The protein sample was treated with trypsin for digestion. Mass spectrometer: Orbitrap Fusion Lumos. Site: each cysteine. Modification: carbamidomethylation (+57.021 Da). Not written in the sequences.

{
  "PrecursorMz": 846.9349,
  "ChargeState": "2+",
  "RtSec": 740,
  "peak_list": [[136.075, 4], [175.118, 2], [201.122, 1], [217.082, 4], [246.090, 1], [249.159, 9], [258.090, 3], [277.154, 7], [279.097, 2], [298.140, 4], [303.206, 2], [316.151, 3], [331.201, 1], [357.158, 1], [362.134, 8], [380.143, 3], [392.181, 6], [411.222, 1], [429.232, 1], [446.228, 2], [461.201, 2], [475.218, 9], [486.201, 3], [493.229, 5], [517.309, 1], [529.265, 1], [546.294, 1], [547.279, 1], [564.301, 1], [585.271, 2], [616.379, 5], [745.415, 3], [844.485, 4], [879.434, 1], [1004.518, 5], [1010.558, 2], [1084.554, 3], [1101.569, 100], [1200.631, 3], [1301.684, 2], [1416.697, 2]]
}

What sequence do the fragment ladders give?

A precursor at m/z 846.9349 with charge 2+ means a neutral mass of 1691.855 Da.

Series: y; read from: C-terminus; start: water plus a proton (19.018):
y1 175.118: +156.100 = R
y 517.309: +342.191 = a gap (could be R + W, in either order)
y 616.379: +99.070 = V
y 745.415: +129.036 = E
y 844.485: +99.070 = V
y 1004.518: +160.033 = C(+57.02)
y 1101.569: +97.051 = P
y 1200.631: +99.062 = V
y 1301.684: +101.053 = T
y 1416.697: +115.013 = D
From the last y ion to the intact peptide (MH+): 276.17 = a gap (could be L/I + Y, in either order)

b ions: N-terminus first, starting mass one proton (1.007):
b2 277.154: +276.147 = a gap (could be L/I + Y, in either order)
b3 392.181: +115.027 = D
b4 493.229: +101.048 = T

That gives <276.147>DTVPCVEV<342.191>R; these steps do not settle the rest.

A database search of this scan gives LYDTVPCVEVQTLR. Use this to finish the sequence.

Gap 276.147 -> LY (276.147)
Gap 342.191 -> QTL (342.190)
Peptide mass: 1691.855 Da (calculated).

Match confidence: 0.99
Assignments:
y1 175.118
y4 517.309
y5 616.379
y6 745.415
y7 844.485
y8 1004.518
y9 1101.569
y10 1200.631
y11 1301.684
y12 1416.697
b2 277.154
b3 392.181
b4 493.229
y9-NH3 1084.554
b4-H2O 475.218
a2 249.159
int(TV) 201.122
int(DT) 217.082
int(PC) 258.090
int(YD) 279.097
int(DTV-H2O) 298.140
int(DTV) 316.151
int(VPC) 357.158
int(YDT-H2O) 362.134
int(YDT) 380.143
int(PCVE) 486.201
int(PCVEV) 585.271
imm(Y) 136.075